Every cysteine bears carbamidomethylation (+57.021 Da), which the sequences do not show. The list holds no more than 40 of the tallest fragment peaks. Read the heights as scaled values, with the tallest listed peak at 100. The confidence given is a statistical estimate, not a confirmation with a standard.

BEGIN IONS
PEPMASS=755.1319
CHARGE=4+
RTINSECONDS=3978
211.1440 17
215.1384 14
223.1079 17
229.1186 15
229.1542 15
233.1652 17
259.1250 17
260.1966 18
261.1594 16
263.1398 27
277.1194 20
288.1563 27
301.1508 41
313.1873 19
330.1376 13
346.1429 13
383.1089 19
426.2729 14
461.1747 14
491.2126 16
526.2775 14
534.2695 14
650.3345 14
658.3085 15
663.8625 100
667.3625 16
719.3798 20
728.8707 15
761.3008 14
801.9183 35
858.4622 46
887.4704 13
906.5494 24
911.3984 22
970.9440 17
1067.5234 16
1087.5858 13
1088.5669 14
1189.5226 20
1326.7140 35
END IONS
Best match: SNVVDDMVASNGILFEPGEHPDHVVVIK 90%
Mods: none
Calculated monoisotopic mass: 3016.4964 Da
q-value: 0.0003
Observed mass: 3016.498 Da
What each peak is:
- 260.1966: y2
- 906.5494: y8
- 1326.7140: y12
- 663.8625: y12++
- 801.9183: y14++
- 858.4622: y15++
- 667.3625: y18+++
- 301.1508: b3
- 1189.5226: b12
- 719.3798: y13-H2O++
- 233.1652: int(LF-CO)
- 261.1594: int(LF)
- 277.1194: int(FE)
- 313.1873: int(NVV)
- 346.1429: int(DMV)

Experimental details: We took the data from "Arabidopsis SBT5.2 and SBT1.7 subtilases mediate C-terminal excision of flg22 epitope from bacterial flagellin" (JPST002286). Recorded for this sample: organism: Arabidopsis thaliana; strain: Columbia; material: leaf apoplastic fluid; genotype: wild type; extract: Lys-C/trypsin digest. Protease used: trypsin. MS2 spectra: HCD, acquired on Q Exactive.